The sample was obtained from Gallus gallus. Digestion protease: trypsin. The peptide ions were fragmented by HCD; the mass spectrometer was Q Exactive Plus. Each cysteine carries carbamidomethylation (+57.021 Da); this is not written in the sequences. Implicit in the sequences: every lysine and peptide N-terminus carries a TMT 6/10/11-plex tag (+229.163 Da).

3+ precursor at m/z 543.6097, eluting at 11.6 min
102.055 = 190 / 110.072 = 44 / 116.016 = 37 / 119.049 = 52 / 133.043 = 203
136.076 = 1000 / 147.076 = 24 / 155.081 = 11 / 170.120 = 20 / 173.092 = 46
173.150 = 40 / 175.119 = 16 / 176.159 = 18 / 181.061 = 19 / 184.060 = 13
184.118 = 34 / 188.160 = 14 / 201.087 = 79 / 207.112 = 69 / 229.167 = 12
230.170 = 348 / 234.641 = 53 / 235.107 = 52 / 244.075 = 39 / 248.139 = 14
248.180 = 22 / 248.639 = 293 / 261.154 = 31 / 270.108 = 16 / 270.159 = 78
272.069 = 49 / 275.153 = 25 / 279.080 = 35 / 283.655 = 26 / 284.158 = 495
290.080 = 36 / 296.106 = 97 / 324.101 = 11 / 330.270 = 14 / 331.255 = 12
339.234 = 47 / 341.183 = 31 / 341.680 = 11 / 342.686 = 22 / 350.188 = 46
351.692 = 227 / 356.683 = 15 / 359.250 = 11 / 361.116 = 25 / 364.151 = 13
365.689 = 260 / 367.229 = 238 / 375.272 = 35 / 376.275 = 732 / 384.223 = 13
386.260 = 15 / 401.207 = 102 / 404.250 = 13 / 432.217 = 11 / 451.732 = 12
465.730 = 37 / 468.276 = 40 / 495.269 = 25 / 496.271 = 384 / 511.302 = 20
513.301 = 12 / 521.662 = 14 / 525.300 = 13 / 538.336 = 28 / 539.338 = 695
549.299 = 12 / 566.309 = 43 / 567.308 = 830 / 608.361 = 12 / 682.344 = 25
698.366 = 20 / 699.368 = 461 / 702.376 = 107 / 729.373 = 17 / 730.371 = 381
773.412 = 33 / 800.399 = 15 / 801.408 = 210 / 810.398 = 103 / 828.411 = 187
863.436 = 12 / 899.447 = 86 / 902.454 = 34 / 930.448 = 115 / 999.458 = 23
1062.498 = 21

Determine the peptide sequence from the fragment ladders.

Precursor neutral mass is 1627.807 Da (m/z 543.6097, charge state 3+).

y series, reading in from the C-terminus, initial value water plus a proton (19.018):
y1 376.275: +357.257 = K(+229.16)
y2 539.338: +163.063 = Y
y3 699.368: +160.030 = C(+57.02)
y4 828.411: +129.043 = E
y5 899.447: +71.036 = A
From the end of the y ladder to the whole peptide (MH+): 729.37 = residues not identified by this step

b ladder (N-terminus first), start = proton (1.007):
b1 367.229: +366.222 = H with the terminal +229.16
b2 496.271: +129.042 = E
b3 567.308: +71.037 = A
b4 730.371: +163.063 = Y
b5 801.408: +71.037 = A
b6 930.448: +129.040 = E
Last b ion to whole peptide (MH+, less water): 680.36 = residues not identified by this step

HEAYAECYK, calculated mass 1627.807 Da, is the peptide that was matched.

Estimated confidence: 99%
Fragment ions:
376.275,y1
539.338,y2
699.368,y3
350.188,y3^2
828.411,y4
899.447,y5
367.229,b1
184.118,b1^2
496.271,b2
248.639,b2^2
567.308,b3
284.158,b3^2
730.371,b4
365.689,b4^2
801.408,b5
401.207,b5^2
930.448,b6
465.730,b6^2
359.250,y1-NH3
682.344,y3-NH3
810.398,y4-H2O
549.299,b3-H2O
275.153,b3-H2O^2
356.683,b4-H2O^2
339.234,a1
468.276,a2
702.376,a4
773.412,a5
902.454,a6
173.092,EA-CO internal
201.087,EA internal
207.112,AY-CO internal
235.107,AY internal
272.069,EC-H2O internal
290.080,EC internal
296.106,CY-CO internal
324.101,CY internal
361.116,AEC internal
364.151,EAY internal
102.055,imm(E)
110.072,imm(H)
133.043,imm(C(cam))
136.076,imm(Y)
230.170,whole tag